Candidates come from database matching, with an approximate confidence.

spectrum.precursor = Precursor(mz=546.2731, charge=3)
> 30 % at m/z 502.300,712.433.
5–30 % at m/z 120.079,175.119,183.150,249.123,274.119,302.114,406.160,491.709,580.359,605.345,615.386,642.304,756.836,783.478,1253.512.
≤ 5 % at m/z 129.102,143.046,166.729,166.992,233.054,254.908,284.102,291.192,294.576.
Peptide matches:
- DWFEEFAPIEVVR - 99%
Modifications: none | Molecular formula: C78H109N17O22 | Mass error: +2.5 ppm | Matched intensity: 71% | Protein match: Protein SEY1 homolog (SEY1, Q8ILT5) | Position in protein: 188-200 | Order not fixed by the main ion series: D1-W2, F3-F6, E10-V12
Peak identities:
120.079	imm. F
175.119	y_1
274.119	a_2
284.102	b_2-H2O
302.114	b_2
406.160	int FEE
502.300	y_4
615.386	y_5
712.433	y_6
783.478	y_7

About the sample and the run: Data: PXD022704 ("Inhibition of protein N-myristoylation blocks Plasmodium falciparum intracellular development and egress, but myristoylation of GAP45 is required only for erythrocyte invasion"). Species: Plasmodium falciparum 3D7. Sample details: strain: 3D7; material: schizont-stage parasites (saponin-lysed infected erythrocytes); treatment: vehicle (DMSO); time: 11 hours labelling, 34 to 45 hours post-invasion; medium: RPMI 1640 with Albumax II; extract: YnMyr-labelled proteins, neutravidin enriched. The proteins had been digested by trypsin. Note that the instrument was Q Exactive.